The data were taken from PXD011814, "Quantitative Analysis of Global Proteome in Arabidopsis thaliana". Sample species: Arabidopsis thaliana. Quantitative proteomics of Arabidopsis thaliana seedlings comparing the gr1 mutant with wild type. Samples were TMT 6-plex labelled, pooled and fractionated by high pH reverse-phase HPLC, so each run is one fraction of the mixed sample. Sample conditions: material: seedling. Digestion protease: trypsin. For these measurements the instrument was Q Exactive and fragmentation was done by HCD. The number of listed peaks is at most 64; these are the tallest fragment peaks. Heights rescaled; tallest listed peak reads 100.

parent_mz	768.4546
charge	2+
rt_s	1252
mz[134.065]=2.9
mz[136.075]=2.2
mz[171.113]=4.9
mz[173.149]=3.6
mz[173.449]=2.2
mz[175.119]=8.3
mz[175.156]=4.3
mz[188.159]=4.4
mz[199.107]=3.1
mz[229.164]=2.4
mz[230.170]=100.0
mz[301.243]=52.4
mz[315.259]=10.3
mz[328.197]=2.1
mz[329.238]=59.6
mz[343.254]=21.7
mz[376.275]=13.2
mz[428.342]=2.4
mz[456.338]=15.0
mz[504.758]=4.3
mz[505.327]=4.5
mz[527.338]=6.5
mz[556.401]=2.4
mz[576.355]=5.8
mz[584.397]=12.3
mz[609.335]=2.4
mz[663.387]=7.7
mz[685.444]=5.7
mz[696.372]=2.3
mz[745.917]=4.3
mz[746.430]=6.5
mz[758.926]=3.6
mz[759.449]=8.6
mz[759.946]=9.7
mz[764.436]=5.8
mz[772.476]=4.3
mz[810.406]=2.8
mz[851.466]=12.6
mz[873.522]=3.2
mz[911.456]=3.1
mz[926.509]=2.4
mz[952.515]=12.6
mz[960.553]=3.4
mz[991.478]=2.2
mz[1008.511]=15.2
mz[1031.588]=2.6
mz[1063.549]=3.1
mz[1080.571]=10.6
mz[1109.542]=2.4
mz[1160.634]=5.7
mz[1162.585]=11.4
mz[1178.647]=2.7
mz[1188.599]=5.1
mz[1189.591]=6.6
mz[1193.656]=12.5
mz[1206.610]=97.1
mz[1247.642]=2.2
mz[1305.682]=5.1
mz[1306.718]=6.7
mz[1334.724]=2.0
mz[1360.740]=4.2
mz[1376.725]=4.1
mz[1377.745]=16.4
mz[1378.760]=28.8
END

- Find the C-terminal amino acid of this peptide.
  K, lysine.

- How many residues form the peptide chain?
  A total of 10 residues.

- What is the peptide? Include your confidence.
    [TMT6plex]-LLQTSTSAEK[TMT6plex]: high

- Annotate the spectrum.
    230.170 whole tag
  315.259 a1
  343.254 b1
  376.275 y1
  428.342 a2
  456.338 b2
  556.401 a3
  576.355 y3
  584.397 b3
  663.387 y4
  685.444 b4
  746.430 y5-H2O
  759.449 p-H2O²⁺
  759.946 p-NH3²⁺
  764.436 y5
  772.476 b5
  851.466 y6
  873.522 b6
  952.515 y7
  960.553 b7
  1031.588 b8
  1063.549 y8-NH3
  1080.571 y8
  1160.634 b9
  1193.656 y9
Likely co-fragmented peptide: [TMT6plex]-VPTPTNSYTGIR, charge 2, m/z 767.92; its peaks: y1 175.119, b3 527.338, y5 609.335, y7 810.406, y8 911.456, b7 926.509, y9 1008.511, y11 1206.610, b10 1247.642